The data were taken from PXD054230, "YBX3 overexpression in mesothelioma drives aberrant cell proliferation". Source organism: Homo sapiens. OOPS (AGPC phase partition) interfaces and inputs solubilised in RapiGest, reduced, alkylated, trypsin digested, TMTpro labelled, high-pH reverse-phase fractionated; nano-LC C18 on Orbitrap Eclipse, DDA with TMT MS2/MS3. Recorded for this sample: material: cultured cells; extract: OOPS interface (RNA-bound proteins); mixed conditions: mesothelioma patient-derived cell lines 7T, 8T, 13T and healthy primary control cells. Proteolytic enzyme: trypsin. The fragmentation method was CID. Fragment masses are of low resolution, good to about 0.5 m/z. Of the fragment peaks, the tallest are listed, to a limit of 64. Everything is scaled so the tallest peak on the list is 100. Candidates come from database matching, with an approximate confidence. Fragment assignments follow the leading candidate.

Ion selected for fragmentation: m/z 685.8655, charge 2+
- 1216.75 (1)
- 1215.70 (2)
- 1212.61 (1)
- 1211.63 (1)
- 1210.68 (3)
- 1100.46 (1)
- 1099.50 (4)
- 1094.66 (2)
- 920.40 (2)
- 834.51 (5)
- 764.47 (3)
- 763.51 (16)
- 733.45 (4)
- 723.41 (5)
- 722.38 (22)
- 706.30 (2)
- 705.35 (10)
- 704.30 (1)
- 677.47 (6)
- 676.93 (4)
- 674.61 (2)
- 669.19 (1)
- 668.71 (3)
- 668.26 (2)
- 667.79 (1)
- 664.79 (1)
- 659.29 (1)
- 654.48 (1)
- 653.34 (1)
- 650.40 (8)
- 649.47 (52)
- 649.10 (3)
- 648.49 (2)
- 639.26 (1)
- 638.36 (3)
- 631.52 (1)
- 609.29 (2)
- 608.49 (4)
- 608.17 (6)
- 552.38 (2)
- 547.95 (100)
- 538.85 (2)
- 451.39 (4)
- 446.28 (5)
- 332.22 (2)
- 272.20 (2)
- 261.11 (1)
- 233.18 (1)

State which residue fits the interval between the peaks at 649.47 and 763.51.
Difference 114.04, in line with asparagine (N) (residue mass 114.04).

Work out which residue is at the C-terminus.
K = lysine.

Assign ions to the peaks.
451.39: y1
552.38: y2
649.47: y3
763.51: y4
834.51: y5
547.95: y7 2+
608.17: b5
722.38: b6
705.35: b6-NH3
676.93: precursor-H2O 2+
650.40: y3 iso1
706.30: b6-NH3 iso1
723.41: b6 iso1
764.47: y4 iso1

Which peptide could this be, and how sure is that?
* FEPYANPTK[TMTpro] (firm)

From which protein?
Heterogeneous nuclear ribonucleoprotein M (HNRNPM, P52272), residues 61 to 69.

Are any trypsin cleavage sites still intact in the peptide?
None were missed.